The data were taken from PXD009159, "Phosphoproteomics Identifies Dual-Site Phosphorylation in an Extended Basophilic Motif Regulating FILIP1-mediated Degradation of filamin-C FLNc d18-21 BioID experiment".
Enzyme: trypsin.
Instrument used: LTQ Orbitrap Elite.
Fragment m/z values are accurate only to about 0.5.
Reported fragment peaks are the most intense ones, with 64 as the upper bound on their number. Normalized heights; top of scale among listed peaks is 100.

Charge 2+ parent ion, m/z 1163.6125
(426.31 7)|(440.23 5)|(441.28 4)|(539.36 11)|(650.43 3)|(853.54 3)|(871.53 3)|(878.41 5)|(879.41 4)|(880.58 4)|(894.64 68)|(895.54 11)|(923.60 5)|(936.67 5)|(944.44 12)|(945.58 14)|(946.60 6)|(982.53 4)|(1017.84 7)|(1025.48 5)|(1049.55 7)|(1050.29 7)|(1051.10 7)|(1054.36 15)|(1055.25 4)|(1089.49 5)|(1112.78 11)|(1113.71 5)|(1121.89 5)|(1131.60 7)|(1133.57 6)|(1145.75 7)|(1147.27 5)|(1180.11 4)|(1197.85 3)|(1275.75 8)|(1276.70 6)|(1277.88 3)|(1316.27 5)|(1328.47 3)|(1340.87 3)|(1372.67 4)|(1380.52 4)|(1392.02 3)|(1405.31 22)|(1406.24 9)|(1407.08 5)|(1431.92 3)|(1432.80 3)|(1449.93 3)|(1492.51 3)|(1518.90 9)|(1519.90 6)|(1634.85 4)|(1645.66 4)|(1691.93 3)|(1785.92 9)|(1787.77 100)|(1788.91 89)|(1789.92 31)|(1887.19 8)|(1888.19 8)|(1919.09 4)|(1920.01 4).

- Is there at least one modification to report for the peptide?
  Yes, the following: a heavy SILAC label on K22.

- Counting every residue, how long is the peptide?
  Residues: 22.

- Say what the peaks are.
  440.23 (b4), 539.36 (b5), 650.43 (y6), 894.64 (y17^2), 944.44 (y18^2), 1025.48 (y9), 1112.78 (y10), 1113.71 (y10 13C), 1275.75 (y11), 1276.70 (y11 13C), 1518.90 (y14), 1519.90 (y14 13C), 1787.77 (y17), 1788.91 (y17 13C), 1887.19 (y18), 1888.19 (y18 13C), 1919.09 (b18), 1920.01 (b18 13C)

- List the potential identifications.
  {"IINVVPGDSGVYSFEVQNPVGK[Label:13C(6)15N(2)]": "99%"}